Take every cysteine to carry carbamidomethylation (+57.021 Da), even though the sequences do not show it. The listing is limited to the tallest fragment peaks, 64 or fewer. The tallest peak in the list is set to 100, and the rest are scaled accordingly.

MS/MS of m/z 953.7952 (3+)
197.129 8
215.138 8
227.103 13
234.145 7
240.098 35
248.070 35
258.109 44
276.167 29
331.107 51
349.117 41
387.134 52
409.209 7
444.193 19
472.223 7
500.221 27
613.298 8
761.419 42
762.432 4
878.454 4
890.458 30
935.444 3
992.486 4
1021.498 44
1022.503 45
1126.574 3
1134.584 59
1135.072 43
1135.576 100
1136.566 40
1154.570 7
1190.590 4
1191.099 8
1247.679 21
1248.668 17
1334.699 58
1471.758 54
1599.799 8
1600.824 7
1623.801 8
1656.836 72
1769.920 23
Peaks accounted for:
- 197.129: internal TI-H2O
- 215.138: internal TI
- 227.103: internal EP
- 248.070: b2
- 276.167: y2
- 331.107: b3-H2O
- 349.117: b3
- 387.134: internal PEC
- 444.193: b4-H2O
- 500.221: internal PECI
- 613.298: internal PECII
- 761.419: y7
- 890.458: y8
- 1021.498: y9
- 1022.503: y9 M+1
- 1134.584: y10
- 1135.072: y20^2
- 1135.576: y20^2 M+1
- 1190.590: y21-H2O^2
- 1191.099: y21-H2O^2 M+1
- 1334.699: y12
- 1471.758: y13
- 1656.836: y15
- 1769.920: y16
Candidate sequences:
- SCTIEPECIIGQHSILMEGSLVETR, 0.99
Modified residues: only the fixed ones | Molecular formula: C119H199N33O42S3 | Monoisotopic mass: 2858.3613 Da | Precursor error: +0.9 ppm | Cleavages seen: 12 of 24 | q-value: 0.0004 | Precursor neutral mass: 2858.364 Da | Residues the ladder does not order: S1-C2, I4-E5, P6-I9, G11-Q12, S14-I15, G19-E23, T24-R25

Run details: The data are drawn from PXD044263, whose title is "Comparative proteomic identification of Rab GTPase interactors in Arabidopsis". Source organism: Arabidopsis thaliana. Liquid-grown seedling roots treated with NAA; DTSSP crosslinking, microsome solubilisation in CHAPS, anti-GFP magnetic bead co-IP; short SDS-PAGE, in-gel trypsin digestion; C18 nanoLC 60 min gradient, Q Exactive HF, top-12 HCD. Experimental condition: strain: Col-0; material: roots; treatment: naphthyl acetic acid; dose: 5 µM; time: 3 days after treatment (17 days growth); medium: 0.3x Murashige and Skoog, 1% sucrose, liquid; extract: anti-GFP co-immunoprecipitation of crosslinked microsomes. The digest was prepared with trypsin.